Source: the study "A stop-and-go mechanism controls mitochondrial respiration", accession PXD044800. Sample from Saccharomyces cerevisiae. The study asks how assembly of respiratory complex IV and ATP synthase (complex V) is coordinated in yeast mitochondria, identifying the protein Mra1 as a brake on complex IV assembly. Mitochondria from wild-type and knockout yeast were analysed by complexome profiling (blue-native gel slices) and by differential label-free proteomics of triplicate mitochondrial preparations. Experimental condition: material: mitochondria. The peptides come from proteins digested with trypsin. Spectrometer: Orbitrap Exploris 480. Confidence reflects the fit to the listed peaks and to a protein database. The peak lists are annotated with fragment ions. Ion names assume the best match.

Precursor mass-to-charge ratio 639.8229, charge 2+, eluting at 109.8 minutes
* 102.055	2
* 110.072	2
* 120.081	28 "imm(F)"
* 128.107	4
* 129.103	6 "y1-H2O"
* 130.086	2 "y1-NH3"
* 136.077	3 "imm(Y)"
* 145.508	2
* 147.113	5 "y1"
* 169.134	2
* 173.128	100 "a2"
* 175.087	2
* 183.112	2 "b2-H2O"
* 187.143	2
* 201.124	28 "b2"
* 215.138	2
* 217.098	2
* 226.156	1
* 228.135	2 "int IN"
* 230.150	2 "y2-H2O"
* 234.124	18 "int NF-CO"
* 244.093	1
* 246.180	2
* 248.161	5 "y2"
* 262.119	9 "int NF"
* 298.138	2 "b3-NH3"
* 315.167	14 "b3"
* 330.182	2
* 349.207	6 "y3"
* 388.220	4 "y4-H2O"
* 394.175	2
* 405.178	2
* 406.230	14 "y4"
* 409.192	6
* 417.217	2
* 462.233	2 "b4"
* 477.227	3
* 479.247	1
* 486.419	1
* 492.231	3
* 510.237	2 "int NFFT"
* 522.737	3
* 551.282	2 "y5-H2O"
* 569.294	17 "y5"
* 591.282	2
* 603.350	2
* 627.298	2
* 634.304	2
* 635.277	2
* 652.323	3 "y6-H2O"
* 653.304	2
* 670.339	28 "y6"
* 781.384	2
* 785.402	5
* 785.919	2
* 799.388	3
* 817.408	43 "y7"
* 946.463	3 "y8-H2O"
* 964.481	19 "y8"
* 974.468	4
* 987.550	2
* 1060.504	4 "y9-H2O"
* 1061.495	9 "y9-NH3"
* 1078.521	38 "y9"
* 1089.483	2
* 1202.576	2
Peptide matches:
1) SINFFTYGTTK: confident
Formula: C60H87N13O18; Bonds covered: 9 of 10; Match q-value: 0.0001; Organism: Saccharomyces cerevisiae; Observed mass: 1277.631 Da; Residues whose order the peaks leave open: S1-I2